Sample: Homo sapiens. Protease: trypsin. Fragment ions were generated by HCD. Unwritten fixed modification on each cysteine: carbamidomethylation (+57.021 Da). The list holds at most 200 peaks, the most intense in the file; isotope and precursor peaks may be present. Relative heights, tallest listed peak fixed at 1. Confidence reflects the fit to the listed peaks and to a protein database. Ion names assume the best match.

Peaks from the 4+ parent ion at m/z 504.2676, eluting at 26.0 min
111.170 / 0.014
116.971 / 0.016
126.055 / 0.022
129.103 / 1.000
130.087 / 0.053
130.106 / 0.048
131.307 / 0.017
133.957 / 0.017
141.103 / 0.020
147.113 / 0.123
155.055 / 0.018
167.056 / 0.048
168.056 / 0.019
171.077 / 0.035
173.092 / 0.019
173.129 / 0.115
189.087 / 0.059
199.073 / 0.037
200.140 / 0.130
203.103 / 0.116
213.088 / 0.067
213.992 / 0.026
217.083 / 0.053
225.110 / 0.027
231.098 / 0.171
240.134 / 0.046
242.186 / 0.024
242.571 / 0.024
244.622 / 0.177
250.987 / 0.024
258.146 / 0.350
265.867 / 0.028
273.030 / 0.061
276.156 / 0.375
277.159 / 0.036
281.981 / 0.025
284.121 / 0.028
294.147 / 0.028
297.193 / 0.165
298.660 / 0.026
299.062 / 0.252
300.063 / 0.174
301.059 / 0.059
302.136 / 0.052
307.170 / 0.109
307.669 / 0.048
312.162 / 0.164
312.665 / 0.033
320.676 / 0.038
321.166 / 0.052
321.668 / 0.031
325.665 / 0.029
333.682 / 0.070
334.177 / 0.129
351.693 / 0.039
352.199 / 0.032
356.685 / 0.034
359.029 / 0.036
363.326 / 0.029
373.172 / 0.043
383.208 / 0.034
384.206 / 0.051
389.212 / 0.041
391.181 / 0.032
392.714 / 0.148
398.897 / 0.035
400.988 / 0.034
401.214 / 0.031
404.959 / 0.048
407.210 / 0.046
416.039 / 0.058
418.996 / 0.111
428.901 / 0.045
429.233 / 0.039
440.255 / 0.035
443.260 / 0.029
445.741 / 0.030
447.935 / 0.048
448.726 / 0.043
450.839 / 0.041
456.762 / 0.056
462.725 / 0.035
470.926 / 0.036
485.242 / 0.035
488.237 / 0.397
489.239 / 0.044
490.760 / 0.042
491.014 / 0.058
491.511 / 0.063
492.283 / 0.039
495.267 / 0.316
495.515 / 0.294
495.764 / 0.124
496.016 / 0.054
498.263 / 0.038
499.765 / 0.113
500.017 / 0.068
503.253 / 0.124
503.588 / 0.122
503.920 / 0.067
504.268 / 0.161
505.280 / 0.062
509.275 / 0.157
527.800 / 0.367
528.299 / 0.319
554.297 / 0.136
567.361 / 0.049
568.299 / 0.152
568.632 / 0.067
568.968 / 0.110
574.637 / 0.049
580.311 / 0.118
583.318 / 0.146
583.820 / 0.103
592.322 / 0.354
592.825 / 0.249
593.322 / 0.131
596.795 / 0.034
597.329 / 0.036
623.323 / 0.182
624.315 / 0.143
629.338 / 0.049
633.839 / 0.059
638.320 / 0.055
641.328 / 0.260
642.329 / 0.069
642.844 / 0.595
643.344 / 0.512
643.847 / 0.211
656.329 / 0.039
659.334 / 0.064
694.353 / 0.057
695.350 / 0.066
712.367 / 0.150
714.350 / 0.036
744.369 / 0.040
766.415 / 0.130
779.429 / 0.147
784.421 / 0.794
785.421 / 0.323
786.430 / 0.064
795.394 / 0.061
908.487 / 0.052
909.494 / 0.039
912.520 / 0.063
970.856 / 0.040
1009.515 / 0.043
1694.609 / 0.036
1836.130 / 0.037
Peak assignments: 147.113 is y(1), 276.156 is y(2), 391.181 is y(3), 488.237 is y(4), 244.622 is y(4)^2, 784.421 is y(7), 392.714 is y(7)^2, 912.520 is y(8), 456.762 is y(8)^2, 492.283 is y(9)^2, 527.800 is y(10)^2, 352.199 is y(10)^3, 592.322 is y(11)^2, 642.844 is y(12)^2, 428.901 is y(12)^3, 217.083 is b(2), 659.334 is b(6), 580.311 is b(17)^3, 623.323 is b(18)^3, 129.103 is y(1)-18, 130.087 is y(1)-17, 258.146 is y(2)-18, 373.172 is y(3)-18, 766.415 is y(7)-18, 384.206 is y(7)-17^2, 583.318 is y(11)-18^2, 633.839 is y(12)-18^2, 199.073 is b(2)-18, 312.162 is b(3)-18, 440.255 is b(4)-18, 554.297 is b(5)-18, 641.328 is b(6)-18, 321.166 is b(6)-18^2, 712.367 is b(7)-18, 356.685 is b(7)-18^2, 407.210 is b(8)-18^2, 189.087 is a(2), 499.765 is prec-18^4, 500.017 is prec-17^4, 504.268 is prec^4, 173.092 is internal AT, 200.140 is internal AK, 203.103 is internal TE-28, 213.088 is internal PD, 231.098 is internal TE, 242.186 is internal LK, 297.193 is internal AKP, 302.136 is internal ATE, 401.214 is internal KNSA, 443.260 is internal SLKN, 509.275 is internal PAKPD, 638.320 is internal PAKPDE, 130.106 is y(1)-18 13C, 277.159 is y(2) 13C, 321.668 is b(6)-18^2 13C, 429.233 is y(12)^3 13C, 489.239 is y(4) 13C, 528.299 is y(10)^2 13C, 583.820 is y(11)-18^2 13C, 592.825 is y(11)^2 13C, 593.322 is y(11)^2 13C2, 642.329 is b(6)-18 13C, 643.344 is y(12)^2 13C, 643.847 is y(12)^2 13C2, 785.421 is y(7) 13C, 786.430 is y(7) 13C2
Candidate: ESLKNSATEAAKPAKPDEK
ID confidence: 99%
Elemental formula: C85H144N24O32 | Error: +1.7 ppm | Intensity explained: 67% | Bonds covered: 12 of 18 | Protein's organism: Homo sapiens | Neutral mass: 2013.041 Da | Order not fixed by the main ion series: E1-S2, L3-S6, P13-K15